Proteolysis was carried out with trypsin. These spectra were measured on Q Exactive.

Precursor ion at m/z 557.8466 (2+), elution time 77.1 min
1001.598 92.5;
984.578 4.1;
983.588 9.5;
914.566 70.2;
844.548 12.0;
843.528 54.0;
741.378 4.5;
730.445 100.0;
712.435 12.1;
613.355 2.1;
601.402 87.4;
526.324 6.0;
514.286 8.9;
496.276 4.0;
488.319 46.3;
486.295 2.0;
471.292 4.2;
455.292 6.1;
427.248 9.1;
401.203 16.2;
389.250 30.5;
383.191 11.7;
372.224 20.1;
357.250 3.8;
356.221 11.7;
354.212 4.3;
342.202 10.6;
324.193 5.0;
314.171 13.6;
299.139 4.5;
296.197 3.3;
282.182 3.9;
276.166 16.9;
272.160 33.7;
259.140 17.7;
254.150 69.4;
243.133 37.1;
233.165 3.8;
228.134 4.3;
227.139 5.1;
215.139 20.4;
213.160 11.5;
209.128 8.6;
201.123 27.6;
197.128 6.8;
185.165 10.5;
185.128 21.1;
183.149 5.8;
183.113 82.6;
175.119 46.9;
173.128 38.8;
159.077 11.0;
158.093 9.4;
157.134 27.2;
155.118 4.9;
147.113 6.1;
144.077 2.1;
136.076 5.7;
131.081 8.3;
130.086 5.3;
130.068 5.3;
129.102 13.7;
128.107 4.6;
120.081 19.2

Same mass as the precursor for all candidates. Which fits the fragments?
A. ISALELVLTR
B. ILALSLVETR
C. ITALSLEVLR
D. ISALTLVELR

Option A: ISALELVLTR. Ion types: b and y; matched: 12 for A, 3 for B, 4 for C and 8 for D.

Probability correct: 0.99
Peak identities: int. SA-CO 131.08; int. AL-CO 157.13; y1-NH3 158.09; int. SA 159.08; a2 173.13; y1 175.12; b2-H2O 183.11; int. AL 185.13; int. LV-CO 185.17; int. LT-H2O 197.13; b2 201.12; int. LV 213.16; int. LT 215.14; int. LE 243.13; b3-H2O 254.15; y2-NH3 259.14; b3 272.16; y2 276.17; int. ALE 314.17; int. ELV-H2O 324.19; int. ELV 342.20; int. LEL 356.22; y3-NH3 372.22; y3 389.25; int. SALE 401.20; y4-NH3 471.29; a5 486.30; y4 488.32; b5-H2O 496.28; b5 514.29; y5 601.40; y6-H2O 712.44; y6 730.45; y7 843.53; y8 914.57; y9-H2O 983.59; y9-NH3 984.58; y9 1001.60